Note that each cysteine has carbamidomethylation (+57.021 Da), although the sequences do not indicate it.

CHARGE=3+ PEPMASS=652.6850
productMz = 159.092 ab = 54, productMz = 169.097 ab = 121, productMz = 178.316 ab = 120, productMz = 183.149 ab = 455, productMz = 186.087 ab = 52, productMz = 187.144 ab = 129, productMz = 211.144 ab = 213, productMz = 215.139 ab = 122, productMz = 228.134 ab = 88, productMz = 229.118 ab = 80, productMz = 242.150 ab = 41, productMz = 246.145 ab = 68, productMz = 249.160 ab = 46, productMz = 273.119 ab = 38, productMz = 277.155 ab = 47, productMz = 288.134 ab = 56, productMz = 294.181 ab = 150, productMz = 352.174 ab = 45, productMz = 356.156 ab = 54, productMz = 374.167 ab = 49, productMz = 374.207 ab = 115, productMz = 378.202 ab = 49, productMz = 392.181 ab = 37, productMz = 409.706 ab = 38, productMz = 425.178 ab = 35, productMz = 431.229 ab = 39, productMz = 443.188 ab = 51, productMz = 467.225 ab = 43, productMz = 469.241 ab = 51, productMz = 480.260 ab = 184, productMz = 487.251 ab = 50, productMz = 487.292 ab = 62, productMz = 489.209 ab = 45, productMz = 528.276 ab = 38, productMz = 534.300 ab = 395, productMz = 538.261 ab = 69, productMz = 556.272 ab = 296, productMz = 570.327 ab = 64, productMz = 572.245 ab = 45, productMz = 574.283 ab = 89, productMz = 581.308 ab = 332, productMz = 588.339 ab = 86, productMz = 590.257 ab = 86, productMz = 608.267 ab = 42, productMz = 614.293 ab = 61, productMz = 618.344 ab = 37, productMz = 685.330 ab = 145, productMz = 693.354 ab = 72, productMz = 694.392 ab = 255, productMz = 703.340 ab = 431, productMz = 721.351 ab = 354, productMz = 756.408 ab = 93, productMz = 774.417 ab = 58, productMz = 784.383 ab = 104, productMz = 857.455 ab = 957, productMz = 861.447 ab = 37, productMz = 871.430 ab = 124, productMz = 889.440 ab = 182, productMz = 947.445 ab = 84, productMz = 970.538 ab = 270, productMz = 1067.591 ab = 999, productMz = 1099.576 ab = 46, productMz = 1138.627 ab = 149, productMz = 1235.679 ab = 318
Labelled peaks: y2 (294.181); y3 (480.260); y4 (581.308); y5 (694.392); y6 (857.455); y7 (970.538); y8 (1067.591); y8++ (534.300); y9 (1138.627); y10 (1235.679); y10++ (618.344); b2 (215.139); b6 (487.251); b7 (574.283); b8 (721.351); b10 (889.440); b12 (1099.576); y2-NH3 (277.155); b6-H2O (469.241); b7-H2O (556.272); b8-H2O (703.340); b10-H2O (871.430); a2 (187.144); a8 (693.354); a10 (861.447); internal-PA (169.097); internal-PI-CO (183.149); internal-PI (211.144); internal-GSGA (273.119); internal-TW (288.134); internal-PIY (374.207); internal-YLT (378.202); internal-PIYL (487.292); internal-PIYLT (588.339); internal-PIYLTW (774.417); immonium W (159.092)
Peptide: LTGSGASFPAPIYLTWFK - 90%
Modifications: none
Formula: C96H138N20O24
Calculated mass: 1955.0193 Da
Matched intensity: 81%
Measured neutral mass: 1955.033 Da
Stretches of unproven order: L1-T2, G3-A6, F17-K18

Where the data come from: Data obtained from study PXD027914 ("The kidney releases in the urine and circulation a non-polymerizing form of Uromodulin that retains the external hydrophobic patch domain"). Experimental condition: organism: Homo sapiens; method: Orbitrap Fusion Lumos, trypsin digest, EThcD. Proteins were proteolysed with trypsin. Peptides were fragmented with HCD.